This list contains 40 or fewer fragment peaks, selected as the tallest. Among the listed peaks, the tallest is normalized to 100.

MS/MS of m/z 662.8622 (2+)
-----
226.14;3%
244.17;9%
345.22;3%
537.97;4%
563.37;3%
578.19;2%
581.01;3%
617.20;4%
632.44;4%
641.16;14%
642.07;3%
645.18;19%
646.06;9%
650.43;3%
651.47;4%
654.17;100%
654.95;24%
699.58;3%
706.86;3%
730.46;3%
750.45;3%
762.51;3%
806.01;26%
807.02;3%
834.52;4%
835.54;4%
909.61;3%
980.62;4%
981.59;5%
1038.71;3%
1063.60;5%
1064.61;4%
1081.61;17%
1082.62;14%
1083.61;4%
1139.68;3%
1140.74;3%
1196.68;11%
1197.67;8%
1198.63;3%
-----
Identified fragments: 244.17 is y2, 345.22 is y3, 563.37 is y5, 834.52 is y8, 981.59 is y9, 1038.71 is y10, 1139.68 is y11, 1196.68 is y12, 578.19 is b6, 762.51 is b8, 909.61 is b9, 980.62 is b10, 1081.61 is b11, 226.14 is y2-H2O, 730.46 is y7-NH3, 632.44 is b7-NH3, 1063.60 is b11-H2O, 654.17 is precursor-H2O++, 1082.62 is b11 iso1, 1197.67 is y12 iso1
Leading candidate: KGTGFSALFATPK (prob. 99%)
PTMs: none; Formula: C62H97N15O17; Matched intensity: 59%; Bond coverage: 10 of 12; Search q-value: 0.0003; Precursor neutral mass: 1323.710 Da; Order not fixed by the main ion series: A7-L8, P12-K13

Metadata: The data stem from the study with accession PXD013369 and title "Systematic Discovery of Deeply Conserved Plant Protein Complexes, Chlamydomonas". In terms of species, the sample is from Chlamydomonas reinhardtii. Sample details: run type: fraction series; strain: UTEX 2337 (cell wall-less); material: whole cells; extract: nuclear extract (CelLytic PN kit); method: size exclusion fractionation (BioSep-SEC-s4000), Orbitrap Fusion; fraction: 34. Enzyme: trypsin. MS2 resolution: low (0.5 m/z tolerance).